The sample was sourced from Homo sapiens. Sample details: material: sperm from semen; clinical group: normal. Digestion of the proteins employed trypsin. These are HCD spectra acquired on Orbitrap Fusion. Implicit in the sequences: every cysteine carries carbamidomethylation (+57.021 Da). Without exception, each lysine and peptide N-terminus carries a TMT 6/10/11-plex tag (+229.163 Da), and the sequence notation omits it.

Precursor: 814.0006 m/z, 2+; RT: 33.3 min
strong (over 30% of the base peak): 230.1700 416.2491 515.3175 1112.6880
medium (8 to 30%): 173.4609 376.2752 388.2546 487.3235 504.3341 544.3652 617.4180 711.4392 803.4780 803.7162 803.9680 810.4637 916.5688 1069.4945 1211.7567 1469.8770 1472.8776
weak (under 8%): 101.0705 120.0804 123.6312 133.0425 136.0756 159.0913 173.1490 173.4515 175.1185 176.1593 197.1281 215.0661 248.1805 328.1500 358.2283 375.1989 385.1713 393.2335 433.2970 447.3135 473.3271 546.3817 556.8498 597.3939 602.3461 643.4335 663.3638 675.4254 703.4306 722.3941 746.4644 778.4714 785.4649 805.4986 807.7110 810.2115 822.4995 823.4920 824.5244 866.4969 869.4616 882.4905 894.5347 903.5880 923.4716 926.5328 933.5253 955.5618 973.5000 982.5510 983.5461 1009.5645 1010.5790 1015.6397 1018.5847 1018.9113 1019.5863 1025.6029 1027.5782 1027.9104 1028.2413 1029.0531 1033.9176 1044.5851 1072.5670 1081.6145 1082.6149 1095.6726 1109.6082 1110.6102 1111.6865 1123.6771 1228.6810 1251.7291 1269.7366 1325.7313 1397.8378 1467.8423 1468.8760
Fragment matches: 101.0705 -> Q immonium; 159.0913 -> W immonium; 197.1281 -> int. VP; 230.1700 -> intact tag; 376.2752 -> y1; 388.2546 -> a1; 416.2491 -> b1; 487.3235 -> a2; 504.3341 -> y2; 515.3175 -> b2; 556.8498 -> y8 2+; 617.4180 -> y3; 711.4392 -> b4; 746.4644 -> y4; 785.4649 -> y5-H2O; 803.4780 -> y5; 824.5244 -> b5; 916.5688 -> y6; 1010.5790 -> b7; 1015.6397 -> y7; 1095.6726 -> a8; 1112.6880 -> y8; 1123.6771 -> b8; 1211.7567 -> y9; 1251.7291 -> b9
Potential peptides: {"WVPVLGELQK": "very high, 99%"}
Modified residues: only the fixed ones
Elemental formula: C72[13C]8H129N15[15N]2O18
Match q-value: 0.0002
From protein: Golgi-associated RAB2 interactor protein 5B (GARIN5B, Q8N5Q1)
Protein positions: 19-28
Taxon: Homo sapiens
Neutral mass: 1625.987 Da
Residues the ladder does not order: none